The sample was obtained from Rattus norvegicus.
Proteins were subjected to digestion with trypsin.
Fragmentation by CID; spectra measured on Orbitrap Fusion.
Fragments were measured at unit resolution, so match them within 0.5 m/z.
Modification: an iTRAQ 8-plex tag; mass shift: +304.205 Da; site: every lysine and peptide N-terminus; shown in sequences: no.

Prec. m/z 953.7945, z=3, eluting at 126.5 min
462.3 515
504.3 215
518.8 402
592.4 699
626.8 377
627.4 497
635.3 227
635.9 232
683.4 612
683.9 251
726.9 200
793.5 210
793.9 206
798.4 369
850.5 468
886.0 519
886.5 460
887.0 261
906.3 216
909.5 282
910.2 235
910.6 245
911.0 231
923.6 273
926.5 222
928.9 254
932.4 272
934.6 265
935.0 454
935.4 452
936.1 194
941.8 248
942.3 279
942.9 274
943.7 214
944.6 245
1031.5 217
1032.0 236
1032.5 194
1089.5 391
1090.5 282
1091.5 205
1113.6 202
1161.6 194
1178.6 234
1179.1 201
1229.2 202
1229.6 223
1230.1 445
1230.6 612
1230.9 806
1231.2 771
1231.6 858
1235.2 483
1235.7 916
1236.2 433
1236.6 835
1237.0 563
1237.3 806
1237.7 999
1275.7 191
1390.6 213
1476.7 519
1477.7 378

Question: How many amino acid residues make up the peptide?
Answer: 22 amino acid residues.

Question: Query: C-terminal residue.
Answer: Arginine, i.e. R.

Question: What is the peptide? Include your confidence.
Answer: SEAPPHIFSISDNAYQYMLTDR
Probability: 99%
Other candidates: none

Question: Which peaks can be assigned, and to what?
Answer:
* 462.3 = b6 2+
* 504.3 = y4
* 518.8 = b7 2+
* 592.4 = b3
* 635.3 = y5
* 635.9 = b9 2+
* 726.9 = b11-H2O 2+
* 793.5 = b12 2+
* 798.4 = y6
* 850.5 = b13 2+
* 886.0 = b14 2+
* 909.5 = y7-NH3
* 923.6 = b6
* 926.5 = y7
* 1031.5 = b16 2+
* 1089.5 = y8
* 1090.5 = y8 iso1
* 1178.6 = b18 2+
* 1476.7 = y12
* 1477.7 = y12 iso1

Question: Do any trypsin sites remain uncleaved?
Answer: Missed cleavages: none.

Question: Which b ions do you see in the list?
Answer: b3, b6, b7, b9, b12, b13, b14, b16 and b18.